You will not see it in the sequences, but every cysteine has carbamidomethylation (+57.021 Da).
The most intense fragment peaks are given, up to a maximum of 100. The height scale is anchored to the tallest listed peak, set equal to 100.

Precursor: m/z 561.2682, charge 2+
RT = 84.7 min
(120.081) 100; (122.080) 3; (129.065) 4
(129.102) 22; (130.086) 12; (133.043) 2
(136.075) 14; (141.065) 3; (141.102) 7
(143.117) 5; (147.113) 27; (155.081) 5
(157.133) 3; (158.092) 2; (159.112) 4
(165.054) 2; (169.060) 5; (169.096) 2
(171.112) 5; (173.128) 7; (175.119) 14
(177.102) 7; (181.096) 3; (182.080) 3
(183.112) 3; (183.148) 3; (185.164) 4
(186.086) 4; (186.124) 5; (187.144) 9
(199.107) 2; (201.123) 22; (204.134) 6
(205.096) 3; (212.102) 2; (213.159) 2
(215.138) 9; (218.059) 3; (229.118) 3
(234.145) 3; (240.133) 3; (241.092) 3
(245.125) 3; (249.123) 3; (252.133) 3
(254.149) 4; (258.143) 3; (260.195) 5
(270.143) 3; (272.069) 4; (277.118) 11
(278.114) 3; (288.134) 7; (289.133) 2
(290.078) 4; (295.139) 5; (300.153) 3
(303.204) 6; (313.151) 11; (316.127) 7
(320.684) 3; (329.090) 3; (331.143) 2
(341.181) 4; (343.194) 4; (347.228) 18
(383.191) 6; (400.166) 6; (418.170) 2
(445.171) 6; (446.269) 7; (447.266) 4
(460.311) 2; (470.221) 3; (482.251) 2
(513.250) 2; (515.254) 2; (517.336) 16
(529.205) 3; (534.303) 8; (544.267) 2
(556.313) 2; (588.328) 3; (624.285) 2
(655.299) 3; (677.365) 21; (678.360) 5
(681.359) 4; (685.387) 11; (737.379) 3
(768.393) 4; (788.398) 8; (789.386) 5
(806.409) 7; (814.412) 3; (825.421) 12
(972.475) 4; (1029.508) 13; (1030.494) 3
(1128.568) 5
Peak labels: y1 (147.11) | y2 (260.20) | y3 (347.23) | y4 (460.31) | y5 (517.34) | y6 (677.37) | y7 (806.41) | b2 (169.06) | b3 (316.13) | b4 (445.17) | y1-H2O (129.10) | y1-NH3 (130.09) | y7-H2O (788.40) | y7-NH3 (789.39) | a2 (141.07) | a3 (288.13) | int(GLS-H2O) (240.13) | int(GLS) (258.14) | int(CGL) (331.14) | imm. F (120.08) | imm. C(cam) (133.04)
Putative peptide: [Gln->pyro-Glu]-QGFECGLSIK, firm, 99%
Mods: cyclisation to pyroglutamate on the N-terminus
Chemical formula: C49H76N12O16S
Mass error: -0.4 ppm
Bond coverage: 8 of 9
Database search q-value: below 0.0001
Source protein: Translation initiation factor IF-2 (infB, Q1LLR6)
Species: Cupriavidus metallidurans

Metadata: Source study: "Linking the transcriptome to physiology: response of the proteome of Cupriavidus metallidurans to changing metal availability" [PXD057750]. In terms of species, the sample is from Cupriavidus metallidurans CH34. Sample conditions: medium: Tris-buffered mineral salt medium with sodium gluconate. Digestion enzyme: trypsin. Peptides were fragmented with HCD and the spectra were recorded on Orbitrap Exploris 480.